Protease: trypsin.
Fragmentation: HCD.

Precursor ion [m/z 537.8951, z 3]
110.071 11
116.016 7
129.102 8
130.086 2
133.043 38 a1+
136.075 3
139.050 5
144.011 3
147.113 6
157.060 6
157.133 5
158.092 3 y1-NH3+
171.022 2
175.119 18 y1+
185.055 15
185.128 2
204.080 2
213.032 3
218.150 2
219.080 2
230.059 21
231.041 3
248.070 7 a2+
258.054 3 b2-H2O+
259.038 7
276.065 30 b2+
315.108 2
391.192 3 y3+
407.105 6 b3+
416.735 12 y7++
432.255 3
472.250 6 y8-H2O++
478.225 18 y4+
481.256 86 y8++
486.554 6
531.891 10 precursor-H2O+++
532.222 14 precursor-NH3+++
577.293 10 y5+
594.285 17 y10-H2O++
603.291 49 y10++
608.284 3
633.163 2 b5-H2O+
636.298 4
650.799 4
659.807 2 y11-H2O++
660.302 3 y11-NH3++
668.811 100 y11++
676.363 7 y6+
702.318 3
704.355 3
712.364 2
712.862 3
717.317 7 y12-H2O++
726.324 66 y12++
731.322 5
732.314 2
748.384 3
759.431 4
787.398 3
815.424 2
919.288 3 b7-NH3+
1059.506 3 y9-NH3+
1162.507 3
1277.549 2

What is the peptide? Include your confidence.
C[+57.0215]DMEDERVVSSER
Confidence: 0.99
Next best: none in contention

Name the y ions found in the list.
y1, y3, y4, y5, y6, y7, y8, y10, y11 and y12.

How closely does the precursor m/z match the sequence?
Compared with the calculated m/z (537.8961), the error amounts to -1.9 ppm.

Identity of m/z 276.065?
Ion: b2+. m/z: 276.065. Corresponds to the first 2 residues (CD), charge 1+.